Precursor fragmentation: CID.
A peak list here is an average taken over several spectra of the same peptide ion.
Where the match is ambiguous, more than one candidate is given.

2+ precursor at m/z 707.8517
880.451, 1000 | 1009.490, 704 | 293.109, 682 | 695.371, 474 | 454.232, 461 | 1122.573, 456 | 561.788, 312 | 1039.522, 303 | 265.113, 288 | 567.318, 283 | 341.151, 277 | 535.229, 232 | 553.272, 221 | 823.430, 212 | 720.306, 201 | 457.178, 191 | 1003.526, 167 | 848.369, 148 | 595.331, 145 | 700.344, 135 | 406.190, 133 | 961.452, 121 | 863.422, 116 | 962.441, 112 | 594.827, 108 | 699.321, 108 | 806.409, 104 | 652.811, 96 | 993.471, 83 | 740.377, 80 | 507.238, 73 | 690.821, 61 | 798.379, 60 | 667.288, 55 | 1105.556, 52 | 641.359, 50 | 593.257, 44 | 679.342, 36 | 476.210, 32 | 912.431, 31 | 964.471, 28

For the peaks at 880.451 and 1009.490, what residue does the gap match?
They sit 129.039 apart, and that matches glutamate (E) (residue mass 129.043).

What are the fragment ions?
341.15: y3 | 454.23: y4 | 567.32: y5 | 695.37: y6 | 823.43: y7 | 880.45: y8 | 1009.49: y9 | 1122.57: y10 | 561.79: y10^2+ | 293.11: b2 | 406.19: b3 | 535.23: b4 | 720.31: b6 | 848.37: b7 | 961.45: b8 | 806.41: y7-NH3 | 863.42: y8-NH3 | 1105.56: y10-NH3 | 553.27: y10-NH3^2+ | 265.11: a2 | 507.24: a4 | 699.32: parent-NH3^2+ | 962.44: b8 iso1

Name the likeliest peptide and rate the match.
YEIEGQQIIANH
Estimated probability: 0.99

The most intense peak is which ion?
The ion at m/z 880.451 is y8, corresponding to the last 8 residues (GQQIIANH), charge 1+.

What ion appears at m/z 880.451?
At m/z 880.451 the ion is y8, which denotes the last 8 residues (GQQIIANH), charge 1+.

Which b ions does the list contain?
b2, b3, b4, b6, b7 and b8.

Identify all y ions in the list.
y3, y4, y5, y6, y7, y8, y9 and y10.